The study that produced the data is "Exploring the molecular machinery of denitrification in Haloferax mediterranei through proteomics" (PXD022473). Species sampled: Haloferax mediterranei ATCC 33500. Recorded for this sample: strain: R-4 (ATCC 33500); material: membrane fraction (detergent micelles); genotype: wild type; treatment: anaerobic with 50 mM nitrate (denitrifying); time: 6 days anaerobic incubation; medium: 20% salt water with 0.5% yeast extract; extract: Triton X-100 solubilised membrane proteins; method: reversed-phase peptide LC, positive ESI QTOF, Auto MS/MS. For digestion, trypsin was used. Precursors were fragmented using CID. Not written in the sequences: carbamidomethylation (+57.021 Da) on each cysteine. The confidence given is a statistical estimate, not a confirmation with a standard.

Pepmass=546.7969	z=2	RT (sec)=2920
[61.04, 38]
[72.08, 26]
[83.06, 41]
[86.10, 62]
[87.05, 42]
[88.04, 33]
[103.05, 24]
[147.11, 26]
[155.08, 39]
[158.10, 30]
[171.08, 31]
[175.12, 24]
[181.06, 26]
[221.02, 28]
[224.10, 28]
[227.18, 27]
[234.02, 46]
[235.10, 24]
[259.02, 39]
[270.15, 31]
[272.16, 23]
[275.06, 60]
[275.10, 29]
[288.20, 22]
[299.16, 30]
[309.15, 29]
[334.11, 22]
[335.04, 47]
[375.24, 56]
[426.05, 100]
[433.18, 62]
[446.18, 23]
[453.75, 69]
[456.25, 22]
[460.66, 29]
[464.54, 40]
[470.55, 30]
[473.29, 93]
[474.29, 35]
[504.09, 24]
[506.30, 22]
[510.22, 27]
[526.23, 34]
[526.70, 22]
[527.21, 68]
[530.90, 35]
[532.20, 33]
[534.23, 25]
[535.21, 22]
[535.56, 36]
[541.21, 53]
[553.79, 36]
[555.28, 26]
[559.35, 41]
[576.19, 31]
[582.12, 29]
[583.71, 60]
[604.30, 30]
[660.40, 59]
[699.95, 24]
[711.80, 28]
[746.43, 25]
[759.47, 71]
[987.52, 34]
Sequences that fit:
* DAM[Oxidation]VTALSIR [probable]
PTMs: oxidation on M3; Molecular formula: C45H81N13O16S; Intensity explained: 25%; Bond coverage: 7 of 9; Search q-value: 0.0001
Fragment assignments: 72.08 is immonium V, 86.10 is immonium L/I, 88.04 is a1, 175.12 is y1, 272.16 is internal VTA, 288.20 is y2, 334.11 is b3, 375.24 is y3, 433.18 is b4, 453.75 is y8++, 534.23 is b5, 559.35 is y5, 660.40 is y6, 759.47 is y7